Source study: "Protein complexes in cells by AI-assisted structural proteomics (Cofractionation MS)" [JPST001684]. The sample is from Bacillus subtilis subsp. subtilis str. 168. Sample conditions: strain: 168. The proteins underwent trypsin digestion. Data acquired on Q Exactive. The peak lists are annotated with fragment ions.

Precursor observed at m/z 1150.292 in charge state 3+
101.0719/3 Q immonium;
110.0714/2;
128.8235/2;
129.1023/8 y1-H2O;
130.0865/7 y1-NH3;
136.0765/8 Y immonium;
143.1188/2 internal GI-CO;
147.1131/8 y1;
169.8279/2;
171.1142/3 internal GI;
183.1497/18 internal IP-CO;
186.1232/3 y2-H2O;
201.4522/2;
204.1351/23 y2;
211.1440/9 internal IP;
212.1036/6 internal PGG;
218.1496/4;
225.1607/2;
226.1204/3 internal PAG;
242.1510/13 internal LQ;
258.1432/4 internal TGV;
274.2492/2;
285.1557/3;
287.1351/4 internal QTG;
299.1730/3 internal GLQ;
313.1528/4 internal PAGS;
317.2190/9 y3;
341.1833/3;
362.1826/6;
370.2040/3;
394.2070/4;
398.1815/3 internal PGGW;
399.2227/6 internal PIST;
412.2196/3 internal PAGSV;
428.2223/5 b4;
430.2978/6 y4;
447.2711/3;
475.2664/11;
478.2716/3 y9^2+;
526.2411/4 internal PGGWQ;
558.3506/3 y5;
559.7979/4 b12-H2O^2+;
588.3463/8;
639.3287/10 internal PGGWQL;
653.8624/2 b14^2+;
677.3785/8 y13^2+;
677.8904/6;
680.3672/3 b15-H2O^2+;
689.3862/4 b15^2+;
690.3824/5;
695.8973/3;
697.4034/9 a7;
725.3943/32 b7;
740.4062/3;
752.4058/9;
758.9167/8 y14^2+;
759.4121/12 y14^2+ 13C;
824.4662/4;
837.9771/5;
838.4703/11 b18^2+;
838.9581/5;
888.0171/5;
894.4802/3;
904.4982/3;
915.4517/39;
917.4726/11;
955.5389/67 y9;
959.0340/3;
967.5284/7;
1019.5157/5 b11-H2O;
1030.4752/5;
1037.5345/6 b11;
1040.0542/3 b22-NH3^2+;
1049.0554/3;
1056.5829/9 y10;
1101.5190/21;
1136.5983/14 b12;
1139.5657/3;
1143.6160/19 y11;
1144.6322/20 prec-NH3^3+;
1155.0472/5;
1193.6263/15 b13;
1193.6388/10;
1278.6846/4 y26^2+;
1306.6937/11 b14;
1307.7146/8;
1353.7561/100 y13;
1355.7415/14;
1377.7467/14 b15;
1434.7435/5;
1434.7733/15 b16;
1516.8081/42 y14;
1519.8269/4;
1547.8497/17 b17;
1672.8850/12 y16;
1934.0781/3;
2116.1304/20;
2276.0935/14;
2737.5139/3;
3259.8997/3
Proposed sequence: SSPRPSIPAGSVGIAGLQTGVYPISTPGGWQLIGK
Reliability: confident
Mods: none; Matched intensity: 69%; Protein match: 5-oxoprolinase subunit B (pxpB, P60495); Position in protein: 166-200; Observed mass: 3447.854 Da